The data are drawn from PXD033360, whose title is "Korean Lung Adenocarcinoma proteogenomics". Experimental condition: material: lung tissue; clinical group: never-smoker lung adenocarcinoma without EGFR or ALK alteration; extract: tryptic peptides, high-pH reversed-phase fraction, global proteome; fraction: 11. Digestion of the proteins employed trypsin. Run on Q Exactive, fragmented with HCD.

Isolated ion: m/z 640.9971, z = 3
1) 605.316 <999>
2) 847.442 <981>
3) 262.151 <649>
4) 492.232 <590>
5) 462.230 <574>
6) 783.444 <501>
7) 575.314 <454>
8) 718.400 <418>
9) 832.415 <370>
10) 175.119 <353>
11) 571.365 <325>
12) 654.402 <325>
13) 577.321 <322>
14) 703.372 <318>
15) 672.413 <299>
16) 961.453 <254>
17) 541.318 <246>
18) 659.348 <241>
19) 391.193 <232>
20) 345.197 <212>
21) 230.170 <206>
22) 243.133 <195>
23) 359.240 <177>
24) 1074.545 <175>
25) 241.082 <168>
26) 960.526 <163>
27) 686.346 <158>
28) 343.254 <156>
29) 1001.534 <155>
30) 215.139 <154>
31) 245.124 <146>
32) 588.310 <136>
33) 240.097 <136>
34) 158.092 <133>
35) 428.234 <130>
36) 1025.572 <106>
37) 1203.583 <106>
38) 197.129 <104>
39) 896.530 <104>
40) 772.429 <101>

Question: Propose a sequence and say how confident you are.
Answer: (+229.16)-DM(+15.99)LLELEEQLAESR (almost certain)

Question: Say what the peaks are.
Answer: [(158.092, "y1-NH3"), (175.119, "y1"), (215.139, "int(LE-CO)"), (230.170, "tag ion"), (243.133, "int(LE)"), (245.124, "y2-NH3"), (262.151, "y2"), (345.197, "b1"), (391.193, "y3"), (428.234, "b2-CH4SO"), (462.230, "y4"), (492.232, "b2"), (541.318, "b3-CH4SO"), (575.314, "y5"), (577.321, "a3"), (605.316, "b3"), (654.402, "b4-CH4SO"), (686.346, "y6-NH3"), (703.372, "y6"), (718.400, "b4"), (783.444, "b5-CH4SO"), (832.415, "y7"), (847.442, "b5"), (896.530, "b6-CH4SO"), (960.526, "b6"), (961.453, "y8"), (1025.572, "b7-CH4SO"), (1074.545, "y9"), (1203.583, "y10")]

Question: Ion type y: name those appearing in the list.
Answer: y1, y2, y3, y4, y5, y6, y7, y8, y9 and y10.

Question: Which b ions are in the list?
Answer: b1, b2, b3, b4, b5 and b6.